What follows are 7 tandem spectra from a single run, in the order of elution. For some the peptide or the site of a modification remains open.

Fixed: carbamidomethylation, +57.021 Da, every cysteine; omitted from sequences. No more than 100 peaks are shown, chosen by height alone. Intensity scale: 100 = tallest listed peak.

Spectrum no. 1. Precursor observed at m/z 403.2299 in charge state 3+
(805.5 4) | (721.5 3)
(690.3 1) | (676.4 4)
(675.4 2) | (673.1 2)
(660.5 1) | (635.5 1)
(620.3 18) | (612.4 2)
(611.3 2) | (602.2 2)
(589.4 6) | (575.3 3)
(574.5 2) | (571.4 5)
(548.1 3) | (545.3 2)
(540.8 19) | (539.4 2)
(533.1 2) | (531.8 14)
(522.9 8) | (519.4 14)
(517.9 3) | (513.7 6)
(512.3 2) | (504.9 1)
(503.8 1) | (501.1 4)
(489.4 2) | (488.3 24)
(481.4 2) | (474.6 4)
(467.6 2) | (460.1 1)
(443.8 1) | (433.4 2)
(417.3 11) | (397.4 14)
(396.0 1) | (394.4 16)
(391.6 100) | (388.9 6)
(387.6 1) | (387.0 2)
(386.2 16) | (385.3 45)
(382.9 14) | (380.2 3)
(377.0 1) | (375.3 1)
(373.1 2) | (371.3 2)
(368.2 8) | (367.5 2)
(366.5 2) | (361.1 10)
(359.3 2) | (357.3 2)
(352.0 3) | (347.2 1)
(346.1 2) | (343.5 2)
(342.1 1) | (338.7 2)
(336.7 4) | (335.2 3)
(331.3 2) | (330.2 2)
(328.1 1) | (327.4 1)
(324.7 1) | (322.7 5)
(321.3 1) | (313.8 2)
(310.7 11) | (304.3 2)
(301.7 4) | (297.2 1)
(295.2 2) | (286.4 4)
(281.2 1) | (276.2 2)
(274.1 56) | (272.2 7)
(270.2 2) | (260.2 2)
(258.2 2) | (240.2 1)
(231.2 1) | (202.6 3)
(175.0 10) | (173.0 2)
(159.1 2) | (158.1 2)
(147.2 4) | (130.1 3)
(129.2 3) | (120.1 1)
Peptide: RIFATTDKQK
How sure: 0.70
Peaks accounted for:
ion	m/z
y1	147.2
y6 2+	361.1
y3-H2O	385.3
y3-H2O M+1	386.2
b7-H2O 2+	394.4
precursor-H2O 3+	397.4
b3	417.3
b4	488.3
b4 M+1	489.4
b9 2+	531.8
b5	589.4
b7	805.5

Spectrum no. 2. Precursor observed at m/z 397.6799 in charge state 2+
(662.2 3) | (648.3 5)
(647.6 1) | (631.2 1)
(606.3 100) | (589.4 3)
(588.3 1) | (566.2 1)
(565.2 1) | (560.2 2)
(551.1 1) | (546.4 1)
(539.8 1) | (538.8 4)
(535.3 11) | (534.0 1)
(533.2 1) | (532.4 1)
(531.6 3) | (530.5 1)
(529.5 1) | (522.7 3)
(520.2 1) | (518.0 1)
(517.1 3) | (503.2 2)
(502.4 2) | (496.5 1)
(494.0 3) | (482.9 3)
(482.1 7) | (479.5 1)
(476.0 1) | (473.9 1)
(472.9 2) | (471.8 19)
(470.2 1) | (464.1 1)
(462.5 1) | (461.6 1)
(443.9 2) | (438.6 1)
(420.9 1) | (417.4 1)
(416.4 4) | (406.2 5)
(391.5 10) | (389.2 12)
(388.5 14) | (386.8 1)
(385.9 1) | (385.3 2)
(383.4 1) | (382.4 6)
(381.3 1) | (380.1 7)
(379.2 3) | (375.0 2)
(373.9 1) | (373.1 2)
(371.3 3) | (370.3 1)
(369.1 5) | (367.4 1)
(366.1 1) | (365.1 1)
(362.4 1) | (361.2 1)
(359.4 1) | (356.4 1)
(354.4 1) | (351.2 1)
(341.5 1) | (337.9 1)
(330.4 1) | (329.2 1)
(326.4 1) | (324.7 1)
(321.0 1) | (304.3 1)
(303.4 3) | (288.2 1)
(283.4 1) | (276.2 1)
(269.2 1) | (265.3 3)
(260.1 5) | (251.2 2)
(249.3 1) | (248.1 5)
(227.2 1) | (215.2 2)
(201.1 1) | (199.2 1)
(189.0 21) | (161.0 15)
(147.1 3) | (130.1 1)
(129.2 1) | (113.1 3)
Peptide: GMAEMQK
How sure: 0.95
Peaks accounted for:
ion	m/z
y1	147.1
a2	161.0
b2	189.0
b3	260.1
y6 2+	369.1
precursor-H2O 2+	388.5
y3	406.2
y4	535.3
y5	606.3
b6	648.3

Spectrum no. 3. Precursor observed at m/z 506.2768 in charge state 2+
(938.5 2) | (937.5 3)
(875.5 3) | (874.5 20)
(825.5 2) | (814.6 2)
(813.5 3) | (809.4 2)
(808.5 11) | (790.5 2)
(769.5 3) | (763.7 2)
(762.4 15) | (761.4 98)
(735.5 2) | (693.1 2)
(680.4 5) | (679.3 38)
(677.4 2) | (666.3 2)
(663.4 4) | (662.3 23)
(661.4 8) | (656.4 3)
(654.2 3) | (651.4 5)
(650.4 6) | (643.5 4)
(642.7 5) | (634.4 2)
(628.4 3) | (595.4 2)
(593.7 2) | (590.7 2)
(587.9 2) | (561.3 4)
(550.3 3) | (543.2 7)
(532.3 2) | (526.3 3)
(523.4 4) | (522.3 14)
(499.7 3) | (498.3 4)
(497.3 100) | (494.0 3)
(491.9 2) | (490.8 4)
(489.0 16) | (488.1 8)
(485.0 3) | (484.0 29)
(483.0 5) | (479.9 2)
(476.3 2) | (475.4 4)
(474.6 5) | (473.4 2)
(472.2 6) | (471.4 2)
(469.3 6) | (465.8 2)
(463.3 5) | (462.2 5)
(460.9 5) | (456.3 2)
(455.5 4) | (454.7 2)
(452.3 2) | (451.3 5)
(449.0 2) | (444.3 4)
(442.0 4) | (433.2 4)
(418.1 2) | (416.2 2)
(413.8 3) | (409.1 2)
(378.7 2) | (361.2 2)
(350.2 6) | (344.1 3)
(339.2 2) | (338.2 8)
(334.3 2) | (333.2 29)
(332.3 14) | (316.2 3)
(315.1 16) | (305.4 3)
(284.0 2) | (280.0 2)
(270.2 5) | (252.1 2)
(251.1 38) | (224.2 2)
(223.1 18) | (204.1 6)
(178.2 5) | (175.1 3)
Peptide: not identified

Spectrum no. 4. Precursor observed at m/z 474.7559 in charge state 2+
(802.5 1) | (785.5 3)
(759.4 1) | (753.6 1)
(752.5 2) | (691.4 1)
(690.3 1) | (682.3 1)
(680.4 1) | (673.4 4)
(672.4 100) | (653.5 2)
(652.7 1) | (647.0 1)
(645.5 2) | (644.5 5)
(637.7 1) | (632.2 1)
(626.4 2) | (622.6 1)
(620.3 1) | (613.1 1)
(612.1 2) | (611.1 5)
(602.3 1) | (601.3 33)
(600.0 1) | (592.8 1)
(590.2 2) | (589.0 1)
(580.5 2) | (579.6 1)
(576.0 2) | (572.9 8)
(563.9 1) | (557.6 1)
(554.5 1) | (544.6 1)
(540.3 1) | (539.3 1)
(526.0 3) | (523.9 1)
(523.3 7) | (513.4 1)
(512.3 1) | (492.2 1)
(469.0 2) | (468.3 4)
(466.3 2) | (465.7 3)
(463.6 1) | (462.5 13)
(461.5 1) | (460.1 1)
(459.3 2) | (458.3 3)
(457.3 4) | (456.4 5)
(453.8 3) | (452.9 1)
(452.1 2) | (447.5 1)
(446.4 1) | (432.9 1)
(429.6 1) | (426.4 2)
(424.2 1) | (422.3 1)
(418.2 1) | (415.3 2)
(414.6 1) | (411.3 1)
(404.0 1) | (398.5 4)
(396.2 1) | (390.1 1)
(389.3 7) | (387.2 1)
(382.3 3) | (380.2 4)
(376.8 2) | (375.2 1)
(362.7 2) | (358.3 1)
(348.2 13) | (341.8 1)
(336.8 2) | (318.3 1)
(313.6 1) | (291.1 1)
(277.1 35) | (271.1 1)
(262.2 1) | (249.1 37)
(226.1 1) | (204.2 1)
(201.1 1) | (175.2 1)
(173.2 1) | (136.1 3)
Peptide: YLAPVEEK
How sure: 0.60
Peaks accounted for:
ion	m/z
a2	249.1
b2	277.1
b3	348.2
y5	601.3
y5 M+1	602.3
y6	672.4
b6	673.4
y7	785.5

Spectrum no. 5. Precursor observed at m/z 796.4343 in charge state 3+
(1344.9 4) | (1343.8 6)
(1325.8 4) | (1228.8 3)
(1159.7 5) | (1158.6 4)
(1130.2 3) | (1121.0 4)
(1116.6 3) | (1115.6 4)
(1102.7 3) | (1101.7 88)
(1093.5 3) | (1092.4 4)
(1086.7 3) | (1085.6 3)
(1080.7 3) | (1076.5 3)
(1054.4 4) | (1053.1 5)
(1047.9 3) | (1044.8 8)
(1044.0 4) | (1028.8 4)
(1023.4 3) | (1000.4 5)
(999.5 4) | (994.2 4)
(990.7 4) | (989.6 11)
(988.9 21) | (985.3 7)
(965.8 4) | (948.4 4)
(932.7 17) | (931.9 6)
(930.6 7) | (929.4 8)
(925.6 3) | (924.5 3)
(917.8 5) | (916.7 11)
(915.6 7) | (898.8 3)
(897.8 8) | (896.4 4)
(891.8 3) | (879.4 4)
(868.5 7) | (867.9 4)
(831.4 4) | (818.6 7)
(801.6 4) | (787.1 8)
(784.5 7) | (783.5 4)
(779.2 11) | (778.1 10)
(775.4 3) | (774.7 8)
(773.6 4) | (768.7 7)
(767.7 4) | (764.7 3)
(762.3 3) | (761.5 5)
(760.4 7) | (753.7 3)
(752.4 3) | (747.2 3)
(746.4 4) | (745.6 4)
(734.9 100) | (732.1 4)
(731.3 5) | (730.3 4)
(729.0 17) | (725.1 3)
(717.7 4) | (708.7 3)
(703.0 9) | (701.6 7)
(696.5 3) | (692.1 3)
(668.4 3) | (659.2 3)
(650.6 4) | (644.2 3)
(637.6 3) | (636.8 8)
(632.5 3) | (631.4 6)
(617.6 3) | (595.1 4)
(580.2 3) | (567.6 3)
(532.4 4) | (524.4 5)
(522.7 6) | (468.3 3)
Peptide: not identified

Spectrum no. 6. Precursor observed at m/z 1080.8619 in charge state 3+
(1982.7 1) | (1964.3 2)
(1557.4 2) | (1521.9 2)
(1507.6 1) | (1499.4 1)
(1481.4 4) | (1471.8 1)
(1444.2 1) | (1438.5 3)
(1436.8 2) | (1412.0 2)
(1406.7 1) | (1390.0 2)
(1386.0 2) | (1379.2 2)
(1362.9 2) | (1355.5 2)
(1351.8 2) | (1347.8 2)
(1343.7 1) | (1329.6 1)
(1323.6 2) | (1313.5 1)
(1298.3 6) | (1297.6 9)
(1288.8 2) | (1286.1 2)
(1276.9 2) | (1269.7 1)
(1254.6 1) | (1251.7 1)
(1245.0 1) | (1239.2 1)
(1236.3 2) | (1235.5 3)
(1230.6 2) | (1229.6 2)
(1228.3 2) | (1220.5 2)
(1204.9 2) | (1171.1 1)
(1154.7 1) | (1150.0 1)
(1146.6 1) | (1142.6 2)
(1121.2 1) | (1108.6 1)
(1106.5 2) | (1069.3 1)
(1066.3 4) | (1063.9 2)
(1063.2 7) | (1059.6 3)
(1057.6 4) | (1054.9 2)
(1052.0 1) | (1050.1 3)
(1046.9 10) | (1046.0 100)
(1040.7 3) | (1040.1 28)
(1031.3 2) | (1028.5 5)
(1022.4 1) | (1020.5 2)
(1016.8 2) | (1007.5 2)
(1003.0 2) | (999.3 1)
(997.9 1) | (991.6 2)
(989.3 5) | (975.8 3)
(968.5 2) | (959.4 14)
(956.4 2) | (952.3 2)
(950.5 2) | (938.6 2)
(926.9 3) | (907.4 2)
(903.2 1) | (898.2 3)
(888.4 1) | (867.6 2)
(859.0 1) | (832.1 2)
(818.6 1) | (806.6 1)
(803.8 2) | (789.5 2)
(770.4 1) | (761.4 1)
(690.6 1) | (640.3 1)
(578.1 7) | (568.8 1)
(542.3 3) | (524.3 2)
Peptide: not identified

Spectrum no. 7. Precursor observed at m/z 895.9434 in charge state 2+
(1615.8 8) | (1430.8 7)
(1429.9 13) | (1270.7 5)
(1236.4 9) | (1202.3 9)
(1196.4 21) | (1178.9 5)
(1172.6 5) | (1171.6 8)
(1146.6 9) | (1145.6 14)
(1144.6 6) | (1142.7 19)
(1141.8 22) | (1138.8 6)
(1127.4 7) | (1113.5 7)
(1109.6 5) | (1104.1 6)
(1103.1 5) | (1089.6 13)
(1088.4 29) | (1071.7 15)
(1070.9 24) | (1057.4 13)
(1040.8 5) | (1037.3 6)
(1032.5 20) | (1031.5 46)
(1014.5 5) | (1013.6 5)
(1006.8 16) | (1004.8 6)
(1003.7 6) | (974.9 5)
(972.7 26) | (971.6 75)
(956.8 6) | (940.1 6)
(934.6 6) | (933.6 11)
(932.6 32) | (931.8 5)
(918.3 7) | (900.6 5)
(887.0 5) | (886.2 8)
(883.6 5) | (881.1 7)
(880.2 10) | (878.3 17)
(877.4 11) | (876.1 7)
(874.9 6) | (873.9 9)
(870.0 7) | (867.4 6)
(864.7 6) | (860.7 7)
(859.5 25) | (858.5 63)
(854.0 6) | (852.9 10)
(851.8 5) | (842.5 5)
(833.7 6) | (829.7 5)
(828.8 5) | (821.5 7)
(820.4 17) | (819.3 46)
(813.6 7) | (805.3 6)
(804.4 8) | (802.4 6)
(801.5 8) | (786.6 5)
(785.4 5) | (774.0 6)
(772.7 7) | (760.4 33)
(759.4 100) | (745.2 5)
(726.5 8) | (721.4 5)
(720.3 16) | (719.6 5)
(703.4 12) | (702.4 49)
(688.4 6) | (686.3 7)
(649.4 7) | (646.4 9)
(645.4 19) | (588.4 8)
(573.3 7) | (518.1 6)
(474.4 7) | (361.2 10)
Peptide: MDCEIAVIVGGGNIWR with an M+1 precursor
How sure: 0.90
Peaks accounted for:
ion	m/z
y2	361.2
y3	474.4
y4	588.4
y5	645.4
y5 M+1	646.4
y6	702.4
y6 M+1	703.4
b6	720.3
b6 M+1	721.4
y7	759.4
y7 M+1	760.4
b7-H2O	801.5
b7	819.3
b7 M+1	820.4
y8	858.5
y8 M+1	859.5
b8	932.6
b8 M+1	933.6
y9	971.6
y9 M+1	972.7
b9-H2O	1013.6
b9	1031.5
b9 M+1	1032.5
b10	1088.4
b10 M+1	1089.6
y11	1141.8
y11 M+1	1142.7
b11	1145.6
b11 M+1	1146.6
b15	1615.8

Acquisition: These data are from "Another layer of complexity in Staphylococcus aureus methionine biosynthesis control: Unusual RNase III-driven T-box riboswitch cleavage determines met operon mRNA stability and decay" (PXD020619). Species sampled: Staphylococcus aureus subsp. aureus str. Newman. Experimental condition: strain: Newman; material: cells; medium: chemically defined medium without methionine; treatment: methionine addition after methionine deprivation; dose: 10 mM methionine; time: 240 min after methionine addition; method: Orbitrap Elite, label-free. Protein cleavage by trypsin. Which fragmentation method? CID. Expect fragment mass errors of up to 0.5 m/z.